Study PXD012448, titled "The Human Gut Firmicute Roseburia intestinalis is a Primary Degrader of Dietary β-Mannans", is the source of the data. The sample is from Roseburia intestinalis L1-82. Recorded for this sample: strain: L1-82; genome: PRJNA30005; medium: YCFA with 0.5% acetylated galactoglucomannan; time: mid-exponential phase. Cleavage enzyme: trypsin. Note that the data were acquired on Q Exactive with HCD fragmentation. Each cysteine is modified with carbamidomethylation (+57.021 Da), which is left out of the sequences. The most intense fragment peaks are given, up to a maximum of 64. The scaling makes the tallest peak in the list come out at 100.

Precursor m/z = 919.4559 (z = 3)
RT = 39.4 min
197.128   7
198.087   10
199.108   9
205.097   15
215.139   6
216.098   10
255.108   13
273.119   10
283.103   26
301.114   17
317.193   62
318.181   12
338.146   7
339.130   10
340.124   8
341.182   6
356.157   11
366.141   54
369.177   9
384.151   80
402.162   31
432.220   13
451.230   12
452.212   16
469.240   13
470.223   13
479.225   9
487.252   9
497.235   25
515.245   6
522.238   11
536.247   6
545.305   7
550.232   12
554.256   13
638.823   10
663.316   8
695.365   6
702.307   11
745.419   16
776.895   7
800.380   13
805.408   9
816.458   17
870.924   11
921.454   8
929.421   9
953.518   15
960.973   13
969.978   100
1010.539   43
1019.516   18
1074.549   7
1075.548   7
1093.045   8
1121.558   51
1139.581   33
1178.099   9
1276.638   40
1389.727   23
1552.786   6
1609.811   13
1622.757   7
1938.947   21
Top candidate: EGNTIGFVPTMGYLHEGHASLIDAAR (almost certain, 99%)
PTMs: none
Elemental formula: C121H186N34O38S
Error: +2.6 ppm
Intensity explained: 78%
Protein: Pantothenate synthetase (panC, C7GCJ0)
Location: 20-45
Protein's organism: Roseburia intestinalis
Stretches of unproven order: E1-N3, S20-L21, A24-R26
Annotated peaks:
| m/z | ion |
|---|---|
| 197.128 | internal VP |
| 198.087 | internal NT-H2O |
| 199.108 | internal PT |
| 205.097 | internal GF |
| 215.139 | internal TI |
| 216.098 | internal NT |
| 273.119 | a3 |
| 283.103 | b3-H2O |
| 301.114 | b3 |
| 317.193 | y3 |
| 318.181 | internal IGF |
| 384.151 | b4-H2O |
| 402.162 | b4 |
| 432.220 | y4 |
| 487.252 | a5 |
| 497.235 | b5-H2O |
| 515.245 | b5 |
| 545.305 | y5 |
| 550.232 | internal PTMGY |
| 554.256 | b6-H2O |
| 638.823 | y12²⁺ |
| 663.316 | internal PTMGYL |
| 695.365 | y13²⁺ |
| 702.307 | b7-NH3 |
| 745.419 | y7 |
| 776.895 | y14²⁺ |
| 805.408 | y15²⁺ |
| 816.458 | y8 |
| 870.924 | y16²⁺ |
| 921.454 | y17²⁺ |
| 953.518 | y9 |
| 960.973 | y18-H2O²⁺ |
| 969.978 | y18²⁺ |
| 1010.539 | y10 |
| 1019.516 | y19²⁺ |
| 1093.045 | y20²⁺ |
| 1121.558 | y21²⁺ |
| 1139.581 | y11 |
| 1178.099 | y22²⁺ |
| 1276.638 | y12 |
| 1389.727 | y13 |
| 1552.786 | y14 |
| 1609.811 | y15 |
| 1938.947 | y18 |